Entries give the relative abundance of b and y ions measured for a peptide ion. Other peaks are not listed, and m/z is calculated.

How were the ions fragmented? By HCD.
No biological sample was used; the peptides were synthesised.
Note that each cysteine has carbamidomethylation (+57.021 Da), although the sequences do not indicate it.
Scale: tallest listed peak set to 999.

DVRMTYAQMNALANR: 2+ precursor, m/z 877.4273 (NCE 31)
175.12=71 "y1+"
819.91=999 "y14++"
988.50=36 "y9+"
1151.56=36 "y10+"
1252.61=36 "y11+"
1383.65=36 "y12+"

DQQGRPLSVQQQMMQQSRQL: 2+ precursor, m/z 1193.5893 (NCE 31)
244.09=20 "b2+"
503.29=10 "y4+"
585.27=80 "b5+"
795.41=30 "b7+"
890.45=20 "y7+"
901.46=20 "y15++"
981.51=20 "b9+"
1008.02=20 "y17++"
1021.49=20 "y8+"
1064.01=70 "b18++"
1072.05=10 "y18++"
1109.57=10 "b10+"
1128.04=110 "b19++"
1136.08=999 "y19++"
1149.55=20 "y9+"
1237.63=10 "b11+"
1405.67=10 "y11+"

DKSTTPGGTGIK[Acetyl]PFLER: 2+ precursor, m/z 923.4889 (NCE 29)
175.12=40 "y1+"
244.13=80 "b2+"
304.16=20 "y2+"
331.16=40 "b3+"
417.25=20 "y3+"
432.21=40 "b4+"
533.26=160 "b5+"
657.36=160 "y12++"
661.37=210 "y5+"
707.89=40 "y13++"
831.47=80 "y6+"
845.40=10 "b9+"
865.98=70 "y16++"
944.56=20 "y7+"
1001.58=90 "y8+"
1015.51=20 "b11+"
1102.63=40 "y9+"
1159.65=40 "y10+"
1185.61=50 "b12+"
1216.67=70 "y11+"
1313.72=999 "y12+"
1414.77=100 "y13+"
1515.82=60 "y14+"
1602.85=60 "y15+"

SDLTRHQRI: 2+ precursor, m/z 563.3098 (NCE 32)
405.74=470 "y6++"
462.28=999 "y7++"
497.76=176 "b8++"
553.32=176 "y4+"
573.30=59 "b5+"
710.36=59 "b6+"
838.42=59 "b7+"

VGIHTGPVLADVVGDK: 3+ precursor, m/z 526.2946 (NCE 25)
147.11=20 "y1+"
259.15=20 "y5++"
262.14=20 "y2+"
319.16=170 "y3+"
331.68=110 "b7++"
352.18=90 "y7++"
381.22=140 "b8++"
407.24=20 "b4+"
408.73=180 "y8++"
418.23=260 "y4+"
437.76=210 "b9++"
473.28=70 "b10++"
506.79=20 "y10++"
508.29=30 "b5+"
517.30=200 "y5+"
530.79=160 "b11++"
565.31=80 "b6+"
580.33=30 "b12++"
632.33=659 "y6+"
654.35=20 "y13++"
662.36=100 "b7+"
703.36=999 "y7+"
710.89=20 "y14++"
739.40=140 "y15++"
761.43=929 "b8+"
816.45=390 "y8+"
874.51=250 "b9+"
915.51=30 "y9+"
945.55=20 "b10+"
1060.58=80 "b11+"
1159.65=10 "b12+"